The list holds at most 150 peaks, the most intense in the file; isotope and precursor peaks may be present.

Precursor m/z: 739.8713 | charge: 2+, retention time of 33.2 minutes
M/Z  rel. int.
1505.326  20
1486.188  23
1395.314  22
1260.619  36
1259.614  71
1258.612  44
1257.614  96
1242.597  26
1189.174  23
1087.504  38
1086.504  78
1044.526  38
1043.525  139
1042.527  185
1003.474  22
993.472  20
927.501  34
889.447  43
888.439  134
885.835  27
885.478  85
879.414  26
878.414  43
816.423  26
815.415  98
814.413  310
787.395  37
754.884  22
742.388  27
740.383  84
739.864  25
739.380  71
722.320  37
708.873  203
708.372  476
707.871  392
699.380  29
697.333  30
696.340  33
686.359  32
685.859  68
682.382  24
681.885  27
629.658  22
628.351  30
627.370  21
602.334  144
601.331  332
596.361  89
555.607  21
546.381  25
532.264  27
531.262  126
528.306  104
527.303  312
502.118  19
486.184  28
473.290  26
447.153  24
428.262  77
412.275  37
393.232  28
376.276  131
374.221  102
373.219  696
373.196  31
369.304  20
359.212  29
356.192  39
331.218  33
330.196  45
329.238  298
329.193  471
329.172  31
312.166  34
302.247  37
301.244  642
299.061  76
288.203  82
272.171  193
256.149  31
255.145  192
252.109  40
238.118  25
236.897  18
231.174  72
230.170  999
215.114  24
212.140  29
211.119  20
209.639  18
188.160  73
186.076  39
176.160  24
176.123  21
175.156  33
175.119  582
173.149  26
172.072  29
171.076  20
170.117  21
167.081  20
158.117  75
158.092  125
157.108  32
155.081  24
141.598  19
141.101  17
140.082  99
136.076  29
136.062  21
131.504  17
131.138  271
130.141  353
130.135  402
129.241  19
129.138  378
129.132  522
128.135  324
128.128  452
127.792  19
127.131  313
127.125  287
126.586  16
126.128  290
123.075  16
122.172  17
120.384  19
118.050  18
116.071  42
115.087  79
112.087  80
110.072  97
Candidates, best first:
  [+229.1629]-VM[+15.9949]DTADLDTPR (confident, 99%)
Monoisotopic mass: 1477.7285 Da | Mass error: -0.3 ppm | Species: Mus musculus | Observed mass: 1477.728 Da
Ion assignments:
- 112.087: imm(R-NH3)
- 126.128: reporter ion
- 127.125: reporter ion
- 127.131: reporter ion
- 128.128: reporter ion
- 128.135: reporter ion
- 129.132: reporter ion
- 129.138: reporter ion
- 130.135: reporter ion
- 130.141: reporter ion
- 131.138: reporter ion
- 157.108: y_1-H2O
- 158.092: y_1-NH3
- 175.119: y_1
- 176.123: y_1 13C
- 230.170: whole tag
- 231.174: whole tag 13C
- 255.145: y_2-NH3
- 256.149: y_2-NH3 13C
- 272.171: y_2
- 301.244: a_1
- 302.247: a_1 13C
- 329.238: b_1
- 356.192: y_3-NH3
- 373.219: y_3
- 374.221: y_3 13C
- 412.275: b_2-CH4SO
- 527.303: b_3-CH4SO
- 528.306: b_3-CH4SO 13C
- 601.331: y_5
- 602.334: y_5 13C
- 628.351: b_4-CH4SO
- 707.871: prec-CH4SO^2
- 708.372: prec-CH4SO^2 13C
- 708.873: prec-CH4SO^2 13C2
- 787.395: y_7
- 814.413: b_6-CH4SO
- 815.415: b_6-CH4SO 13C
- 816.423: b_6-CH4SO 13C2
- 878.414: b_6
- 879.414: b_6 13C
- 888.439: y_8
- 889.447: y_8 13C
- 927.501: b_7-CH4SO
- 1003.474: y_9
- 1042.527: b_8-CH4SO
- 1043.525: b_8-CH4SO 13C
- 1044.526: b_8-CH4SO 13C2
- 1086.504: y_10-CH4SO
- 1087.504: y_10-CH4SO 13C

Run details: The sample derives from Mus musculus. Recorded for this sample: strain: C57BL/6 background; material: tibialis anterior muscle; health: mixed: healthy and Duchenne muscular dystrophy models; time: 16 weeks of age; multiplexed genotypes: wild type, mdx, mdx52 (3 mice each); fraction: IEF fraction 08. The peptides come from proteins digested with trypsin. Recorded with HCD fragmentation (instrument: Q Exactive).